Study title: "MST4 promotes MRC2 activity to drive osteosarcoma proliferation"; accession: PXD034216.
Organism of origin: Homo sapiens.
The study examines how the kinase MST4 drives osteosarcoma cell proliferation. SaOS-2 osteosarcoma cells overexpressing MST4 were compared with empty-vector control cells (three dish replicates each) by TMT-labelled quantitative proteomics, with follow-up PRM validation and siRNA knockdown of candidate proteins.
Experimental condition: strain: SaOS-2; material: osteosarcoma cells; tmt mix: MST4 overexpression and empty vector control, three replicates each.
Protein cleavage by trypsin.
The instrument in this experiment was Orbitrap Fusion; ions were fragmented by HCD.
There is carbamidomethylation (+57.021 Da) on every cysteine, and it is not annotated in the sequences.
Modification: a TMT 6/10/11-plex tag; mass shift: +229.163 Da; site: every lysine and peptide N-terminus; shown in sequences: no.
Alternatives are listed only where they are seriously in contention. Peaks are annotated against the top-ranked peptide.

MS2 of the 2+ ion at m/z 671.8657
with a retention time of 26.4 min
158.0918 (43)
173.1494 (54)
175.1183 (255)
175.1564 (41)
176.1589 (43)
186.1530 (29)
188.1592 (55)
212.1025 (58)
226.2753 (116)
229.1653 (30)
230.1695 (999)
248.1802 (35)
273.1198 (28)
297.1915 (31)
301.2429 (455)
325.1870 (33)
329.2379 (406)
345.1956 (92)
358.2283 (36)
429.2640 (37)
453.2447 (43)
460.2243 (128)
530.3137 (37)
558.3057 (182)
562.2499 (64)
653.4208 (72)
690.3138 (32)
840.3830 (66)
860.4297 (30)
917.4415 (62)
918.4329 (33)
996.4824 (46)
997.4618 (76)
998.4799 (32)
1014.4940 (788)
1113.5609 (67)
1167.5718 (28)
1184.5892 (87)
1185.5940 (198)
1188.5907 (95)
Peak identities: {"y1 +R": 175.12, "y5": 562.25, "y6 +Q": 690.31, "y8 +GL": 860.43, "y9 +G": 917.44, "y10 +P": 1014.49, "b1 +V": 329.24, "b5": 653.42, "y1-NH3": 158.09, "y2-NH3": 273.12, "y10-H2O": 996.48, "y10-NH3": 997.46, "a1": 301.24, "internal-PGG": 212.10, "internal-PGGL": 325.19, "internal-PGGLQ": 453.24, "intact tag": 230.17}
Peptide: VPGGLQGSQDR
Estimated probability: 99%
Formula: C53[13C]4H96N17[15N]O19
Error: -2.6 ppm
Explained intensity: 69%
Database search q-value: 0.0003
Organism: Homo sapiens
Measured neutral mass: 1341.717 Da
Order not fixed by the main ion series: G4-L5, G7-D10